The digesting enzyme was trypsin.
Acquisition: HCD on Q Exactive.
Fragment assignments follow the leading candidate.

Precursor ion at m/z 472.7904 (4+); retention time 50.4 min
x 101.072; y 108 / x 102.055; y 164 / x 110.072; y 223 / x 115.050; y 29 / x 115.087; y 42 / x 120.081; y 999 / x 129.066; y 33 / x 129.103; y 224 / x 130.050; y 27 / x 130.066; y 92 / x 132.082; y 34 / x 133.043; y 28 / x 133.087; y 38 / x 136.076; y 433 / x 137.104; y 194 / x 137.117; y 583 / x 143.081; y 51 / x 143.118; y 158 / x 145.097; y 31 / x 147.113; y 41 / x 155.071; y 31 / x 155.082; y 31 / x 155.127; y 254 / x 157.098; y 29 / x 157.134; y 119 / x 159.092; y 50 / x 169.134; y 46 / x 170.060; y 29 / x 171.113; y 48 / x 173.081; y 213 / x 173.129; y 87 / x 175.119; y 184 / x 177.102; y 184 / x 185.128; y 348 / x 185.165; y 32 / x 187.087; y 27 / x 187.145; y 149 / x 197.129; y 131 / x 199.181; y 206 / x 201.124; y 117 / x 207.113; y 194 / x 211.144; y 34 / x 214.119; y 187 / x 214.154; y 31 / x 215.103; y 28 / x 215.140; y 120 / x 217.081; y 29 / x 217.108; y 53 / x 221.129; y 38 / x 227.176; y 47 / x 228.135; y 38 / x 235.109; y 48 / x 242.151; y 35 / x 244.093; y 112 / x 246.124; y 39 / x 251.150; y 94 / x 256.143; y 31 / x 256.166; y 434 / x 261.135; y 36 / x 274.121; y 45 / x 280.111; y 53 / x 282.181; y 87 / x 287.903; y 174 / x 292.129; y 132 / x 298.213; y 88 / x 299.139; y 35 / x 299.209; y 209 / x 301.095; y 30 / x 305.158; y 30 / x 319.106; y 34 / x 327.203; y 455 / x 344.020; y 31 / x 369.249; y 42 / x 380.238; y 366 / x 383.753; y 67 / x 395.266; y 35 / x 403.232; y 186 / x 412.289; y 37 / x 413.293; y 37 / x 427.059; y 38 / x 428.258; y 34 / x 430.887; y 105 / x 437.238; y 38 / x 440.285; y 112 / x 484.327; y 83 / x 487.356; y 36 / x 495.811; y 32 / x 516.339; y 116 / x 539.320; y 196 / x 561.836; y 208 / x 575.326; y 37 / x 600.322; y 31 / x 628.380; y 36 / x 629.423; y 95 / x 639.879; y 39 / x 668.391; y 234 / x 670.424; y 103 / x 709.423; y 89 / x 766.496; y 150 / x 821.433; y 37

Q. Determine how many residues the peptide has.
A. 19 residues long.

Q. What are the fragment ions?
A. 155.13 -> y1; 380.24 -> y4; 516.34 -> y5; 629.42 -> y6; 383.75 -> y7^2; 561.84 -> y10^2; 639.88 -> y12^2; 668.39 -> y13^2; 185.13 -> b2; 256.17 -> b3; 327.20 -> b4; 440.29 -> b5; 766.50 -> b9; 137.12 -> y1-H2O; 495.81 -> y9-NH3^2; 157.13 -> a2; 299.21 -> a4; 214.12 -> AAA internal; 228.14 -> LGG internal; 298.21 -> AIL internal; 369.25 -> AAIL internal; 101.07 -> imm(Q); 110.07 -> imm(H)

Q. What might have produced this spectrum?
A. LAAAILGGVDQIHIK[+8.0142]PGAK[+8.0142]
Posterior probability: 0.99